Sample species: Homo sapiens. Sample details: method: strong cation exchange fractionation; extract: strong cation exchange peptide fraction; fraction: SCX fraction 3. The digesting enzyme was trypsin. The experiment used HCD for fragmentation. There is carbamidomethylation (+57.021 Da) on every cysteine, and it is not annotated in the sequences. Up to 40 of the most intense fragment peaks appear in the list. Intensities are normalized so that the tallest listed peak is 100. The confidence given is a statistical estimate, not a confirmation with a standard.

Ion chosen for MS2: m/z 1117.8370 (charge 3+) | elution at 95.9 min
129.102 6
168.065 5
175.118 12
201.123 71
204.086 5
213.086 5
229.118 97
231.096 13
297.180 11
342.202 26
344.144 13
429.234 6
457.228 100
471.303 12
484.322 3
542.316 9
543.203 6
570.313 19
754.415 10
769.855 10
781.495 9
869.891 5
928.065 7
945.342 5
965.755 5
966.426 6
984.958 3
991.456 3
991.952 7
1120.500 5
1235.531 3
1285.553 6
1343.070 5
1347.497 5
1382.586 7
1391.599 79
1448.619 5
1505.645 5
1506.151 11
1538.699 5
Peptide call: DILDLPDTNDEEGSVAEGPEEENEGPEPAKR 90%
Monoisotopic mass: 3350.4910 Da
Backbone bonds with an ion: 13 of 30
From protein: Homeobox protein Nkx-2.2 (NKX2-2, O95096)
Location: 14-44
Species: Homo sapiens
Fragment annotation:
y1: 175.118
y4: 471.303
y7: 754.415
y14: 1538.699
y14 2+: 769.855
y16 2+: 869.891
y19 2+: 991.456
y21 2+: 1120.500
y24 2+: 1285.553
y25 2+: 1343.070
y26 2+: 1391.599
y28 2+: 1505.645
b2: 229.118
b3: 342.202
b4: 457.228
b5: 570.313
y26-H2O 2+: 1382.586
a2: 201.123
a4: 429.234
a5: 542.316
internal PD: 213.086
internal PDTND: 543.203
y19 2+ iso1: 991.952
y28 2+ iso1: 1506.151